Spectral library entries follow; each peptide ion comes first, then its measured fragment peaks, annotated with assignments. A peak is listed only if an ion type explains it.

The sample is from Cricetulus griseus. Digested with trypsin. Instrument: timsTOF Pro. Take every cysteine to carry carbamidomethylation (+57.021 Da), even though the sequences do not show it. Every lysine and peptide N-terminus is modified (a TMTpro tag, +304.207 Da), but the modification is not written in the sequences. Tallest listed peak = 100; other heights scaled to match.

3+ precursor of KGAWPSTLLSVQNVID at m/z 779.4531
```text
429.208; 6.9 [internal-SVQN]
716.433; 14.2 [b8-H2O++]
816.991; 5.8 [b10-NH3++]
939.067; 4.8 [b12++]
996.083; 4.9 [b13++]
1051.659; 45.9 [b4]
1217.734; 3.7 [b6-H2O]
1235.751; 12.9 [b6]
1318.780; 32.1 [b7-H2O]
1336.782; 76.9 [b7]
1449.891; 100.0 [b8]
1562.952; 64.3 [b9]
1631.971; 76.7 [b10-H2O]
1649.983; 36.4 [b10]
1731.036; 37.4 [b11-H2O]
1749.063; 5.2 [b11]
1877.126; 14.7 [b12]
1991.135; 12.1 [b13]
2090.216; 35.0 [b14]
```
Reliability: 98%

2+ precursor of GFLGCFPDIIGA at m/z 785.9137
```text
120.081; 100.0 [imm. F]
360.156; 6.3 [internal-FPD]
509.305; 10.9 [b2]
622.386; 18.1 [b3]
679.406; 27.2 [b4]
811.443; 12.9 [a5]
839.438; 67.4 [b5]
958.517; 23.9 [a6]
986.511; 64.9 [b6]
1198.588; 25.1 [b8]
1311.677; 4.7 [b9]
```
Reliability: 99%

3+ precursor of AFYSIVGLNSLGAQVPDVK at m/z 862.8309
```text
101.072; 4.6 [imm. Q]
213.087; 4.3 [internal-PD]
305.214; 1.7 [whole tag]
384.220; 2.0 [internal-VGLN]
451.318; 11.0 [y1]
523.318; 5.1 [b2]
550.389; 11.9 [y2]
665.414; 10.9 [y3]
686.381; 12.4 [b3]
755.403; 10.6 [b4-H2O]
762.467; 100.0 [y4]
773.413; 18.6 [b4]
858.504; 3.5 [a5]
868.492; 5.7 [b5-H2O]
886.497; 34.0 [b5]
957.574; 1.8 [a6]
985.566; 41.4 [b6]
989.597; 2.0 [y6]
1042.586; 27.0 [b7]
1155.676; 14.1 [b8]
1356.737; 21.6 [b10]
```
Reliability: 99%

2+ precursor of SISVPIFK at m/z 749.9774
```text
120.082; 1.7 [imm. F]
392.245; 3.1 [b1]
451.319; 5.2 [y1]
574.350; 2.1 [b3-H2O]
592.361; 16.4 [b3]
598.387; 6.0 [y2]
663.432; 6.3 [a4]
673.415; 4.8 [b4-H2O]
691.429; 19.7 [b4]
808.523; 34.1 [y4]
901.561; 5.3 [b6]
994.632; 1.3 [y6]
1048.631; 2.4 [b7]
1107.708; 1.2 [y7]
1498.945; 100.0 [precursor]
```
Reliability: 99%